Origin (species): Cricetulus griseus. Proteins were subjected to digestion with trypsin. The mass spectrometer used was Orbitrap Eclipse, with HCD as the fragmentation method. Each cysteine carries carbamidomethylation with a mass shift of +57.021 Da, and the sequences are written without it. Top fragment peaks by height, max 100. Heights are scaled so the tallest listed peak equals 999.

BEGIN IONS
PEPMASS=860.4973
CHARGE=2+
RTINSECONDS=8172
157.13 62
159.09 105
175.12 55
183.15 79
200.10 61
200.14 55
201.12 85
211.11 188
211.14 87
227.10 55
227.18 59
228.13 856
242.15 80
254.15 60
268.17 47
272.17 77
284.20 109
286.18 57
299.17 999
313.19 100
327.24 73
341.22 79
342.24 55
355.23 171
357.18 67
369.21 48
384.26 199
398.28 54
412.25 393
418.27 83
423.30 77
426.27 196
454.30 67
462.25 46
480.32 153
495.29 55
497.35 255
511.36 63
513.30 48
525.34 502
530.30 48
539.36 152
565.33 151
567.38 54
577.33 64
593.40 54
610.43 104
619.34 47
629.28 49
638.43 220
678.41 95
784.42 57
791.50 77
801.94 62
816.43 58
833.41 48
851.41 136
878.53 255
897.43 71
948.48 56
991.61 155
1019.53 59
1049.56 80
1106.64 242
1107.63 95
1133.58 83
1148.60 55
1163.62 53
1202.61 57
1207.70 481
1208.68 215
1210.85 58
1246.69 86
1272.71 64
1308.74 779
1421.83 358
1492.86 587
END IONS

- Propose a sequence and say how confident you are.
    VQALTTDISLIFSALK | very high, 99%

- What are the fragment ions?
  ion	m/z
b3+	299.17
b2+	228.13
y12+	1308.74
y14+	1492.86
y11+	1207.70
b4+	412.25
y13+	1421.83
y8+	878.53
y10+	1106.64
a4+	384.26
b2-NH3+	211.11
y9+	991.61
y5+	565.33
int QAL	313.19
y6+	678.41
int IS	201.12
y4+	418.27
y7+	791.50
int QA	200.10
int LI	227.18
int ALT	286.18
a2+	200.14
b5+	513.30
int ALT-H2O	268.17

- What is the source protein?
  LOW QUALITY PROTEIN: la-related protein 1 isoform X2 (Larp1, A0A8C2MEK4), residues 422 to 437; the same sequence is also encoded elsewhere (other genes: 1).

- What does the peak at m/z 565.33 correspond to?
  At m/z 565.33: y5+, corresponding to the last 5 residues (FSALK), charge 1+.

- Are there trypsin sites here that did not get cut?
  Count: 0.

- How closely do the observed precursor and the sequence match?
  The calculated m/z equals 860.4982; accordingly, the error equals -1.0 ppm.